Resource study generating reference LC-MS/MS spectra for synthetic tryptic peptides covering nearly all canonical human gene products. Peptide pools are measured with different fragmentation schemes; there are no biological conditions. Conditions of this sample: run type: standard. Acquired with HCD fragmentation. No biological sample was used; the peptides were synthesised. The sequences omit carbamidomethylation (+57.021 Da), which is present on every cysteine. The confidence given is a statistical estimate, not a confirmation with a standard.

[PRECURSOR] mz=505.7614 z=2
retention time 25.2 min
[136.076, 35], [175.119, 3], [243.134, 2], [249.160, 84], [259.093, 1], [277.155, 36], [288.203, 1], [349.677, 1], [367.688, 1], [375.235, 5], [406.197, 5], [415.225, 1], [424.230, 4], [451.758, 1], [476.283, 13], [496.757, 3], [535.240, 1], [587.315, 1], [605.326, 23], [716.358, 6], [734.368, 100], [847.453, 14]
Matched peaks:
* 136.076 = Y immonium
* 175.119 = y(1)
* 243.134 = LE internal
* 249.160 = a(2)
* 259.093 = EE internal
* 277.155 = b(2)
* 288.203 = y(2)
* 367.688 = y(6)^2
* 375.235 = y(3)
* 406.197 = b(3)
* 415.225 = y(7)-18^2
* 424.230 = y(7)^2
* 476.283 = y(4)
* 496.757 = p-18^2
* 535.240 = b(4)
* 587.315 = y(5)-18
* 605.326 = y(5)
* 716.358 = y(6)-18
* 734.368 = y(6)
* 847.453 = y(7)
Match: YLEETSIR [0.99]
Modifications: none
Calculated mass: 1009.5080 Da
Precursor error: +0.2 ppm
Intensity explained: 99%
Bond coverage: 7 of 7
Observed mass: 1009.508 Da
Order taken from the database: none